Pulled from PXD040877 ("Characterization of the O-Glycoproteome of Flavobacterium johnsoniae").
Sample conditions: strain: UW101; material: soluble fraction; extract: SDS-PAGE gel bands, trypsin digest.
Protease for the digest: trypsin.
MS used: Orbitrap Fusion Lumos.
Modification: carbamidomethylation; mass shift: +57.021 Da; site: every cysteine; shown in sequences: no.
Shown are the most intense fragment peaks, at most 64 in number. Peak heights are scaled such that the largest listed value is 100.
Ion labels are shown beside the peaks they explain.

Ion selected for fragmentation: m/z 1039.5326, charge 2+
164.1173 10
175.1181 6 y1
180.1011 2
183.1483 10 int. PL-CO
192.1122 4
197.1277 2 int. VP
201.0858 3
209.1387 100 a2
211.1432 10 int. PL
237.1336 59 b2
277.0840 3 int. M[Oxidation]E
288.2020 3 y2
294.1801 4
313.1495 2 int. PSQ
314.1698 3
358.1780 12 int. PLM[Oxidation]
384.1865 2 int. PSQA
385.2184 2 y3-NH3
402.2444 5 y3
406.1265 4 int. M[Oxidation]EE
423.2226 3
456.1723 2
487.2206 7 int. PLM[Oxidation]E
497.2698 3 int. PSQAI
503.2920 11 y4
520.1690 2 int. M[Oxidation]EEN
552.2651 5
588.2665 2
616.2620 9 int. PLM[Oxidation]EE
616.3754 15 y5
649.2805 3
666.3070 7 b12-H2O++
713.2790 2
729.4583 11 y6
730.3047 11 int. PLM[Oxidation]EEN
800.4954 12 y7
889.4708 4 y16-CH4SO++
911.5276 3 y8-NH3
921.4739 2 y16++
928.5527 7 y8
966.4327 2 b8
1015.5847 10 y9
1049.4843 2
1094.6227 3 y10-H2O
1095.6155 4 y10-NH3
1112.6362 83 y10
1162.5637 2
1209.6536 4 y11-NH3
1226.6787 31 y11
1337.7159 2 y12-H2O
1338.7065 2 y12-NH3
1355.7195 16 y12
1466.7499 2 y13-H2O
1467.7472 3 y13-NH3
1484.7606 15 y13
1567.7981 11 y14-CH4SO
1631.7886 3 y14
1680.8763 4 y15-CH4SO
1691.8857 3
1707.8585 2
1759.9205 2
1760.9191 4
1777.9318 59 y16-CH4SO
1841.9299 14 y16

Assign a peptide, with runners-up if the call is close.
HVPLM[Oxidation]EENPSQAILTNIR, 99%

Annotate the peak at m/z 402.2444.
Ion: y3. m/z: 402.2444. Corresponds to the last 3 residues (NIR), charge 1+.

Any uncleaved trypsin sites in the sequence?
No site was missed.

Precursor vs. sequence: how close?
We calculate m/z 1039.5386, so the error is -5.8 ppm.

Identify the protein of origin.
Polysaccharide biosynthesis protein CapD (Fjoh_0328, A5FN62), residues 356 to 373.